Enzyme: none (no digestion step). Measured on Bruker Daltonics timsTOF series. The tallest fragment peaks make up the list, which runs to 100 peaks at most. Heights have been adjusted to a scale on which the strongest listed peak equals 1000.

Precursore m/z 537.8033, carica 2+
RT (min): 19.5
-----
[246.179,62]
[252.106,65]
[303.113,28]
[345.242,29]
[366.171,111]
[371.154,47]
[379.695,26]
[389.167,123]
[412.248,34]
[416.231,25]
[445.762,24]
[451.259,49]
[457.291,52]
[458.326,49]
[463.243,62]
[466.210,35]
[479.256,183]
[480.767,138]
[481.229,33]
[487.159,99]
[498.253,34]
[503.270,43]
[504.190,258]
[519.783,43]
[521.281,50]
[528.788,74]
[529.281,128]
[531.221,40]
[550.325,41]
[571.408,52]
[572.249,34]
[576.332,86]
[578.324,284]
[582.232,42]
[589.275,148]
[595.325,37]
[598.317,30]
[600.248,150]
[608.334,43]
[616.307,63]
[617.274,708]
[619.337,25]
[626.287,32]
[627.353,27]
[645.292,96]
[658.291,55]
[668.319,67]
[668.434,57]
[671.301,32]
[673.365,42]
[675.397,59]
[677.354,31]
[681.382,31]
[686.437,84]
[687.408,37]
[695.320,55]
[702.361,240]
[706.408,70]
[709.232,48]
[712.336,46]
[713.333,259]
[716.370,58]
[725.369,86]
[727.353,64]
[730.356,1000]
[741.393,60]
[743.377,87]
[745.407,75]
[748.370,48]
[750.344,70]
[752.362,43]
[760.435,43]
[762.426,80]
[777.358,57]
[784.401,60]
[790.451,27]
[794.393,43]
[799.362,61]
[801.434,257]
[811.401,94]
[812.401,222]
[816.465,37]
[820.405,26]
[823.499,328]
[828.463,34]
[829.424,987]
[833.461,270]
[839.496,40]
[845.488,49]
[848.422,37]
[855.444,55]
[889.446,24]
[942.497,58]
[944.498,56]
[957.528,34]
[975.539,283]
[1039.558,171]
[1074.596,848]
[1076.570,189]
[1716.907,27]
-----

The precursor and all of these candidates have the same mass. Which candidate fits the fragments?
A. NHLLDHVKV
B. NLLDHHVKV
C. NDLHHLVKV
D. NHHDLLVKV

It is D, NHHDLLVKV.

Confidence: 0.99
What each peak is:
246.179: y2
345.242: y3
458.326: y4
571.408: y5
686.437: y6
823.499: y7
412.248: y7++
480.767: y8++
252.106: b2
389.167: b3
504.190: b4
617.274: b5
730.356: b6
829.424: b7
957.528: b8
479.256: b8++
668.434: y6-H2O
371.154: b3-H2O
487.159: b4-NH3
600.248: b5-NH3
712.336: b6-H2O
713.333: b6-NH3
811.401: b7-H2O
812.401: b7-NH3
589.275: a5
702.361: a6
801.434: a7
528.788: prec-H2O++
529.281: prec-NH3++
1074.596: prec
366.171: internal-HDL